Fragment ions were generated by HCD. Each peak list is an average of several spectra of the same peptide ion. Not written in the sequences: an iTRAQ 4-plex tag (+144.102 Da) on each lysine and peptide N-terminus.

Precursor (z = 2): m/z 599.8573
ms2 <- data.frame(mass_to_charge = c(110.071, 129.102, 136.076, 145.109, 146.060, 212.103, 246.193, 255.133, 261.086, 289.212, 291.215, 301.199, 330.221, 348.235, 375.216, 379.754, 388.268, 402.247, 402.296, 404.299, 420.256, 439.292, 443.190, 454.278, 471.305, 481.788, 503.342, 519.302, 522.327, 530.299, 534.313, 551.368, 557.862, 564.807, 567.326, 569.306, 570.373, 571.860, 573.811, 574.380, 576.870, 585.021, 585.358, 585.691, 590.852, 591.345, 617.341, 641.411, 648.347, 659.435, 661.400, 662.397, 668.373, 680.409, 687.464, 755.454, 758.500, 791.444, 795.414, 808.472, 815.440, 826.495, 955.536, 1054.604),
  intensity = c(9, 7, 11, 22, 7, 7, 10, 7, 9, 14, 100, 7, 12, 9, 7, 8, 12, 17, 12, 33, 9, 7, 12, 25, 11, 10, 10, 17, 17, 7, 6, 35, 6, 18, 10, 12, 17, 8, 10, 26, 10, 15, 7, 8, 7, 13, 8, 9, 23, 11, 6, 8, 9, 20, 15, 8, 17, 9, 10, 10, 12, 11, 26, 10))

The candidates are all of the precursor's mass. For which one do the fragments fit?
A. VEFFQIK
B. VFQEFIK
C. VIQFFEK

Pick B, VFQEFIK. Matching the b and y ions to the spectrum gives 5 for A, 9 for B and 4 for C.

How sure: 99%
Labelled peaks:
whole tag: 145.109
y1: 291.215
y2: 404.299
b3: 519.302
y3: 551.368
parent-H2O++: 590.852
parent-NH3++: 591.345
b4: 648.347
y4-H2O: 662.397
y4: 680.409
y5-NH3: 791.444
b5: 795.414
y5: 808.472
y6: 955.536